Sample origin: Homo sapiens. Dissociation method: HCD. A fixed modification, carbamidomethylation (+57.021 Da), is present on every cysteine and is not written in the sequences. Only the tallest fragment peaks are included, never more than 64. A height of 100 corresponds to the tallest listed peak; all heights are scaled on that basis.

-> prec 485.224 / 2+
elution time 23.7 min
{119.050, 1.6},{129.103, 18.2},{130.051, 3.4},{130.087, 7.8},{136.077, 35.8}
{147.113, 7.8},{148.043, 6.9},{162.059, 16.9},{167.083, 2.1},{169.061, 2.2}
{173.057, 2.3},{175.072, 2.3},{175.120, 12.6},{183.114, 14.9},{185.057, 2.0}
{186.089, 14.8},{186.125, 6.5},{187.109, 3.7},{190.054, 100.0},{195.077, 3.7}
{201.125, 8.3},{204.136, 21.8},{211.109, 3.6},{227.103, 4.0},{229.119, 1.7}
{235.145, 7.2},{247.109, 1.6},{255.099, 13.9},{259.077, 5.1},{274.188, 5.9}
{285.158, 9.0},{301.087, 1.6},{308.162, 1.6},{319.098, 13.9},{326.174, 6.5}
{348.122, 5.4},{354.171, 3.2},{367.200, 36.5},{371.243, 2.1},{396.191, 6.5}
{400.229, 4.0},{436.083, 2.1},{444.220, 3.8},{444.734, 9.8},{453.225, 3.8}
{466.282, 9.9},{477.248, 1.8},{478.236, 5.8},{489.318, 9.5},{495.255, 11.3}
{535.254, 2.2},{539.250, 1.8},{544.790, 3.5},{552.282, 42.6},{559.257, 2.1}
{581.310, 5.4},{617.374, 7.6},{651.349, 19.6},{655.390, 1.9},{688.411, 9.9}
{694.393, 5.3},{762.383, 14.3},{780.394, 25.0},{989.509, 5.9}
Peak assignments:
| m/z | ion |
|---|---|
| 147.11 | y1 +K |
| 204.14 | y2 +G |
| 367.20 | y3 +Y |
| 495.26 | y4 +Q |
| 552.28 | y5 +G |
| 651.35 | y6 +V |
| 780.39 | y7 +E |
| 190.05 | b1 +[Acetyl]-M[Oxidation] |
| 319.10 | b2 +E |
| 129.10 | y1-H2O |
| 130.09 | y1-NH3 |
| 186.13 | y2-H2O |
| 187.11 | y2-NH3 |
| 477.25 | y4-H2O |
| 478.24 | y4-NH3 |
| 535.25 | y5-NH3 |
| 762.38 | y7-H2O |
| 255.10 | b2-CH4SO |
| 301.09 | b2-H2O |
| 354.17 | b3-CH4SO |
| 539.25 | b5-CH4SO |
| 162.06 | a1 |
| 453.23 | precursor-CH4SO(2+) |
| 186.09 | int(GQ) |
| 201.13 | int(EV-CO) |
| 211.11 | int(EV-H2O) |
| 229.12 | int(EV) |
| 285.16 | int(VGQ) |
| 136.08 | immonium Y |
First choice: [Acetyl]-M[Oxidation]EVGQYGK
Probability: 99%
Mods: acetylation on the N-terminus and oxidation on M1
Molecular formula: C41H64N10O15S
Monoisotopic mass: 968.4273 Da
Matched intensity: 72%
Cleavages seen: 7 of 7
Source protein: Inositol hexakisphosphate kinase 1 (IP6K1, Q92551)
Protein positions: 7-14
Residues the ladder does not order: none